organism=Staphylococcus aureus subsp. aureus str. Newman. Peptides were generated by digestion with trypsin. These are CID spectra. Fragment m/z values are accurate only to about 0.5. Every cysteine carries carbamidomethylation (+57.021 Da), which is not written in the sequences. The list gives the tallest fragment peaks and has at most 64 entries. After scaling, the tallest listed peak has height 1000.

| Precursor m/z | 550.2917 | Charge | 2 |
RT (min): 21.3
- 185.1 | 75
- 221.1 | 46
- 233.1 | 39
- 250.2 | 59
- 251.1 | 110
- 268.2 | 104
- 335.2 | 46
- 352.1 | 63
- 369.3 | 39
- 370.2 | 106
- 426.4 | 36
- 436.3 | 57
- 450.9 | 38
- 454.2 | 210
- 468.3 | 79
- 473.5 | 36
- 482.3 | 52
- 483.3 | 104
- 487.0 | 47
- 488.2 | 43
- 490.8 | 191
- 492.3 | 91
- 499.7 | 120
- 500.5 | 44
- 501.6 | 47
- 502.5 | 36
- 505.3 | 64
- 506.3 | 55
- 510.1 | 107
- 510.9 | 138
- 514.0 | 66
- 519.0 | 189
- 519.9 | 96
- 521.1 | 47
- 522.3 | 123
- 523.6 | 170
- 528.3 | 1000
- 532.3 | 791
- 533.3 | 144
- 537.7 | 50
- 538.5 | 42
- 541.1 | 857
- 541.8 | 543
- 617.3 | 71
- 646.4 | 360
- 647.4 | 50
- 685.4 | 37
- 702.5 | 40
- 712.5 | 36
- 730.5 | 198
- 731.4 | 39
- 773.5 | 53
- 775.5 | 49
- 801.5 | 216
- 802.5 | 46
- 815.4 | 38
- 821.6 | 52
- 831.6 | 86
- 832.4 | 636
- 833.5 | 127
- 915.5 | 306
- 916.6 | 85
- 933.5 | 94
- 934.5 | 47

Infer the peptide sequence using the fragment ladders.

The uncharged mass of the precursor at m/z 550.2917 (2+) is 1098.569 Da.

The y ladder begins at 19.018 (water plus a proton) and is read from the C-terminus:
y 185.1: +166.1 = an unresolved gap
y 370.2: +185.1 = a gap that may be A + N, or G + K/Q (this step gives no order)
y 483.3: +113.1 = L/I
y 646.4: +163.1 = Y
y 775.5: +129.1 = E
y 832.4: +56.9 = G
Between the last y ion and the whole peptide (MH+): 267.2 = an unresolved gap

b series read N-terminus first; origin at a proton (1.007):
b 268.2: +267.2 = an unresolved gap
b 454.2: +186.0 = a gap that may be W, or A + D, or E + G, or S + V (this step gives no order)
b 617.3: +163.1 = Y
b 730.5: +113.2 = L/I
b 801.5: +71.0 = A
b 915.5: +114.0 = N
Difference between MH+ less water and the last b ion: 166.1 = an unresolved gap

From these steps alone: [267.2]GEYLAN[166.1]. I and L are not distinguished.

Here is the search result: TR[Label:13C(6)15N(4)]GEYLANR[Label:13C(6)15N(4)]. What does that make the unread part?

TR[Label:13C(6)15N(4)] accounts for the 267.2 gap (calc. 267.157).
R[Label:13C(6)15N(4)] accounts for the 166.1 gap (calc. 166.109).
Its calculated mass is 1098.568 Da, and the precursor gives 1098.569.

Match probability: 99%
Peak annotations: y1+ 185.1 | b2-H2O+ 250.2 | b2-NH3+ 251.1 | b2+ 268.2 | y3+ 370.2 | b4-H2O+ 436.3 | b4+ 454.2 | y4+ 483.3 | y8-H2O++ 490.8 | y8++ 499.7 | precursor-H2O++ 541.1 | b5+ 617.3 | y5+ 646.4 | y5+ isotope 647.4 | a6+ 702.5 | b6+ 730.5 | b6+ isotope 731.4 | a7+ 773.5 | y6+ 775.5 | b7+ 801.5 | b7+ isotope 802.5 | y7-NH3+ 815.4 | y7+ 832.4 | y7+ isotope 833.5 | b8+ 915.5 | b8+ isotope 916.6